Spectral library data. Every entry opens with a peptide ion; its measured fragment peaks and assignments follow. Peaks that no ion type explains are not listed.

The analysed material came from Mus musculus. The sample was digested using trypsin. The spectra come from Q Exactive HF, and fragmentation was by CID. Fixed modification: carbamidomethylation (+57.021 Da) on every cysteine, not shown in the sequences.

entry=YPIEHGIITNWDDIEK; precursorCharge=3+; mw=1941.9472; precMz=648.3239
#;mz;norm. int.;Annotation
1;389.235;11;y3
2;462.252;13;b8^2+
3;504.275;9;y4
4;619.297;20;y5
5;642.649;9;parent-NH3^3+
6;679.319;6;b6-H2O
7;711.343;9;b12-H2O^2+
8;805.370;23;y6
9;919.413;20;y7
10;923.495;14;b8
11;1003.435;6;y8-NH3
12;1020.462;28;y8
13;1138.598;6;b10
14;1665.813;13;y14-NH3
15;1682.844;30;y14
16;1762.858;38;y15-NH3
17;1779.890;100;y15
18;1942.954;64;parent
Confidence in the match: 99%

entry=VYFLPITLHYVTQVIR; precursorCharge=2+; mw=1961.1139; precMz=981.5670
#;mz;norm. int.;Annotation
1;235.143;3;a2
2;263.136;3;b2
3;410.209;25;b3
4;599.358;3;y5-NH3
5;715.440;7;y6
6;776.974;3;y13^2+
7;834.469;2;b7
8;850.499;7;y14^2+
9;878.509;7;y7
10;932.035;3;y15^2+
11;1015.564;17;y8
12;1128.655;5;y9
13;1439.843;52;y12
14;1962.125;100;parent
Confidence in the match: 99%